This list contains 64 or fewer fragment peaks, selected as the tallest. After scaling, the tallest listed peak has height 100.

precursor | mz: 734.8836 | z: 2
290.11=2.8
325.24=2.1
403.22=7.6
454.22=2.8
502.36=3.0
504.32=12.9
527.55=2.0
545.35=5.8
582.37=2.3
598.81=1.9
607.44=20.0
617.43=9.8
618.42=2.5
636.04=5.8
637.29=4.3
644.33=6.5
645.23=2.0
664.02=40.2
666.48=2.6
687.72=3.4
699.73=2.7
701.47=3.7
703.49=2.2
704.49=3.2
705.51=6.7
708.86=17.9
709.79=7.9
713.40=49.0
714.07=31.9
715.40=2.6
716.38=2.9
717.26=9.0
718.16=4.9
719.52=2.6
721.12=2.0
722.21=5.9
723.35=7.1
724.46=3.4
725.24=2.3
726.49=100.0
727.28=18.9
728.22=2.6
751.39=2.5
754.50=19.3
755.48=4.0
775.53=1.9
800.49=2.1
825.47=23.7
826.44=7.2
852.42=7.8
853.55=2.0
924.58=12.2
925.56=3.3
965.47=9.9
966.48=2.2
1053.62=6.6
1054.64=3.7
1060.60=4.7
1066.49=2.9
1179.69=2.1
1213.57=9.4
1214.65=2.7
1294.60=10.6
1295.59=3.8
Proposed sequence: (+43.01)-VIC(+57.02)EVAHITLDR
ID confidence: 85%
Other candidates: other, probability 15%
Modifications: carbamylation on the N-terminus and carbamidomethylation on C3
Elemental formula: C62H105N19O20S
Calculated mass: 1467.7504 Da
Precursor mass error: +1.5 ppm
Intensity explained: 43%
Backbone bonds with an ion: 11 of 11
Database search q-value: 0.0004
Order taken from the database: none
Assigned peaks:
290.11: y2+
403.22: y3+
504.32: y4+
617.43: y5+
754.50: y6+
825.47: y7+
924.58: y8+
1053.62: y9+
1213.57: y10+
607.44: y10++
664.02: y11++
545.35: b4+
644.33: b5+
715.40: b6+
852.42: b7+
965.47: b8+
1066.49: b9+
1179.69: b10+
1294.60: b11+
618.42: y5+ isotope
645.23: b5+ isotope
755.48: y6+ isotope
826.44: y7+ isotope
853.55: b7+ isotope
925.56: y8+ isotope
966.48: b8+ isotope
1054.64: y9+ isotope
1214.65: y10+ isotope
1295.59: b11+ isotope

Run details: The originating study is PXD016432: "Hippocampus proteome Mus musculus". In terms of species, the sample is from Mus musculus. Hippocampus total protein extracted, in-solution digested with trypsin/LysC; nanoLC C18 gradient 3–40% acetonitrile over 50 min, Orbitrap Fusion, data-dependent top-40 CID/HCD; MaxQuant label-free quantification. Cleavage enzyme: trypsin. Precursors were fragmented using CID; instrument: Orbitrap Fusion ETD. Fragment tolerance: 0.5 m/z.